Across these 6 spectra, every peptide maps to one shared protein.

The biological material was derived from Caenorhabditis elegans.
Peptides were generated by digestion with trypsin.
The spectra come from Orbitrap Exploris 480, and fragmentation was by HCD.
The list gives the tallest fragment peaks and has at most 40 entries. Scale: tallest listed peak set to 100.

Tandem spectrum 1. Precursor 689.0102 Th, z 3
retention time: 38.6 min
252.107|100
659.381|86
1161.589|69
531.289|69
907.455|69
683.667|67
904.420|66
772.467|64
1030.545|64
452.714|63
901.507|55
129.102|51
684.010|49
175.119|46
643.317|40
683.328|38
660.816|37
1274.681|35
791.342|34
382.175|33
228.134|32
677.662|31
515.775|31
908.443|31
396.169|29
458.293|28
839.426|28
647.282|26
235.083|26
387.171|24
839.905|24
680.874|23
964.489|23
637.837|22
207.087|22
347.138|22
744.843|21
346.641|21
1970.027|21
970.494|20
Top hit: HNHTDSVLMEEIKENIR
Conf.: 99%
Ions assigned:
175.119: y1
228.134: int NI
235.083: b2-NH3
252.107: b2
346.641: b6++
387.171: b7-H2O++
396.169: b7++
452.714: b8++
515.775: y8++
531.289: y4
637.837: y10++
643.317: y16+++
647.282: b11++
659.381: y5
683.328: p-NH3+++
683.667: p-NH3+++ isotope
772.467: y6
791.342: b7
901.507: y7
904.420: b8
907.455: y15++
964.489: y16++
1030.545: y8
1161.589: y9
1274.681: y10

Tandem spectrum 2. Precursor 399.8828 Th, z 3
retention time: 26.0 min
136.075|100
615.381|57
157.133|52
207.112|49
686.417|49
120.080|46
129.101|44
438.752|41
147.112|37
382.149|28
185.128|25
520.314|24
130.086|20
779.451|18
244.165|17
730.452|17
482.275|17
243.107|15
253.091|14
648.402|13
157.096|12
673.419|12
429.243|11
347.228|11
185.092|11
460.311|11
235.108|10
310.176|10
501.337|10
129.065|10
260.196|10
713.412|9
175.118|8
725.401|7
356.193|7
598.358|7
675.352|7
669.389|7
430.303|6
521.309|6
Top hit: AYSPMKPLYK
Conf.: 99%
Ions assigned:
129.101: y1-H2O
130.086: y1-NH3
136.075: immonium Y
147.112: y1
207.112: a2
235.108: b2
310.176: y2
438.752: y7++
482.275: y8++
520.314: y4
648.402: y5
779.451: y6

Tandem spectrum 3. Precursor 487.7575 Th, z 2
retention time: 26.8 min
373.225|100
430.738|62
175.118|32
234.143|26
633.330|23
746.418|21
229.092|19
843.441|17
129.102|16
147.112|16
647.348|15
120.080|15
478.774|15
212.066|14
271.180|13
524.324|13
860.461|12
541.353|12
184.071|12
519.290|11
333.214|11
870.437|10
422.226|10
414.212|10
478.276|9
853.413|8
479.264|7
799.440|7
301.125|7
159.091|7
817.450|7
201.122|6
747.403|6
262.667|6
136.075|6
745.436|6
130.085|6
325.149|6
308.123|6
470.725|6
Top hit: NNLNWVSK
Conf.: 99%
Ions assigned:
129.102: y1-H2O
130.085: y1-NH3
147.112: y1
159.091: immonium W
212.066: b2-NH3
229.092: b2
234.143: y2
325.149: b3-NH3
333.214: y3
414.212: int LNW
422.226: y7-NH3++
430.738: y7++
519.290: y4
633.330: y5
746.418: y6
843.441: y7-NH3
860.461: y7

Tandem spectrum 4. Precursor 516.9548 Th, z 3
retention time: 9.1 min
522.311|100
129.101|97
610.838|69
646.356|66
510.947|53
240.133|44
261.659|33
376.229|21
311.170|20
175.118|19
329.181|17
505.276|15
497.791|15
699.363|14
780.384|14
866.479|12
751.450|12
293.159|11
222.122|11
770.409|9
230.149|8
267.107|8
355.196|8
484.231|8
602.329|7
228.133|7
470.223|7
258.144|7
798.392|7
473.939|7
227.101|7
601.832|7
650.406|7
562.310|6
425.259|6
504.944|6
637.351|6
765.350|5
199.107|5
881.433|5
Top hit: EKAPEKDTKPLHR
Conf.: 99%
Ions assigned:
175.118: y1
199.107: int PE-CO
227.101: int PE
230.149: a2
240.133: b2-H2O
258.144: b2
261.659: y4++
311.170: b3-H2O
329.181: b3
355.196: int PEK
376.229: y6++
425.259: y3
470.223: int PEKD
473.939: y12+++
497.791: y8++
510.947: p-H2O+++
522.311: y4
562.310: y9++
601.832: y10-H2O++
602.329: y10-NH3++
610.838: y10++
637.351: y11-H2O++
646.356: y11++
650.406: y5
699.363: int PEKDTK
751.450: y6
780.384: b7-H2O
798.392: b7
866.479: y7
881.433: b8-H2O

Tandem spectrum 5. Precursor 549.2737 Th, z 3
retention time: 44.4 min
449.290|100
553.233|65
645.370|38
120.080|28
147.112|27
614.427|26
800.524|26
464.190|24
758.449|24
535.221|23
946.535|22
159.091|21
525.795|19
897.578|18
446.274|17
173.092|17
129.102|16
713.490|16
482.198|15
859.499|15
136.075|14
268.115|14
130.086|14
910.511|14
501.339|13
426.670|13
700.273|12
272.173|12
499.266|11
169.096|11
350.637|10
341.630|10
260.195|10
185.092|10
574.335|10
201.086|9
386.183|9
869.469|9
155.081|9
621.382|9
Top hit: HGDATAM[+15.9949]STLAQWLK
Conf.: 99%
Ions assigned:
129.102: y1-H2O
130.086: y1-NH3
147.112: y1
155.081: int AT-H2O
159.091: immonium W
173.092: int AT
260.195: y2
268.115: b6-H2O++
341.630: b7-H2O++
350.637: b7++
386.183: int AQW
446.274: y3
464.190: b5-H2O
482.198: b5
499.266: int LAQW
535.221: b6-H2O
553.233: b6
574.335: y4
645.370: y5
700.273: b7
758.449: y6
859.499: y7
946.535: y8

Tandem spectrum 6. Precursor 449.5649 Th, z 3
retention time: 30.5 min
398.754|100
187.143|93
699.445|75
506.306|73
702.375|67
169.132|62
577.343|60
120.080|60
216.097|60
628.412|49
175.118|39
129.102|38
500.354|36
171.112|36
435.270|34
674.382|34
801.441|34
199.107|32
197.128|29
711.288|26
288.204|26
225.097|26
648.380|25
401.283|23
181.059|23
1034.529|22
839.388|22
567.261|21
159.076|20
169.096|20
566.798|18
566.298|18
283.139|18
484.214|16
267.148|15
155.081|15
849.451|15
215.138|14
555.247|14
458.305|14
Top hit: SQPGGASNAAAFIR
Conf.: 99%
Ions assigned:
120.080: immonium F
175.118: y1
216.097: b2
283.139: int QPG
288.204: y2
435.270: y3
484.214: int PGGASN
506.306: y4
566.298: y12++
566.798: y12++ isotope
577.343: y5
648.380: y6
849.451: y8
1034.529: y11

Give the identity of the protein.
26S proteasome non-ATPase regulatory subunit 1 (rpn-2, Q18115).

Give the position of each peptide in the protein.
SQPGGASNAAAFIR (10-23), HNHTDSVLMEEIKENIR (322-338), NNLNWVSK (365-372), HGDATAMSTLAQWLK (430-444), EKAPEKDTKPLHR (873-885), AYSPMKPLYK (907-916).

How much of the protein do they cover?
The sequence coverage is 77 of 965 residues, equal to 8%.